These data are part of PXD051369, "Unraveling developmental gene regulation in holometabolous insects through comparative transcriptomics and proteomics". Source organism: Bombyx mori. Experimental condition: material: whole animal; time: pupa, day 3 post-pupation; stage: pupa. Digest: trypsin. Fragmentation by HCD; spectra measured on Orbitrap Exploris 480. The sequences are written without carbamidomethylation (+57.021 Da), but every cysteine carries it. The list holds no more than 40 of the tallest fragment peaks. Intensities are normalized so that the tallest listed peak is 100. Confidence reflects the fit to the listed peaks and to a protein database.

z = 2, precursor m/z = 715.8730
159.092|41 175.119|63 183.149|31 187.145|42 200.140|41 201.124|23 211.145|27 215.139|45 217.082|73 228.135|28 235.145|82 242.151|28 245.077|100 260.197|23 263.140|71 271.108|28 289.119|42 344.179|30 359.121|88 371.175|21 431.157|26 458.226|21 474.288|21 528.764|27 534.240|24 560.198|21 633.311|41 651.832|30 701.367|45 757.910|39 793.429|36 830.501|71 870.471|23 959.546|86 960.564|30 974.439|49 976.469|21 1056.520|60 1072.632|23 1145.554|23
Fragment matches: {"y2 +LK": 260.197, "y7": 830.501, "y8 +E": 959.546, "y9 +L": 1072.632, "b2 +DE": 245.077, "b3 +N": 359.121, "a2": 217.082, "internal-LTEN": 458.226}
Match: DENLELTENLLK
Certainty: 0.90
Modified residues: none
Precursor mass error: +1.0 ppm
Species: Bombyx mori
Measured neutral mass: 1429.731 Da
Order not fixed by the main ion series: D1-E2, L6-L10, L11-K12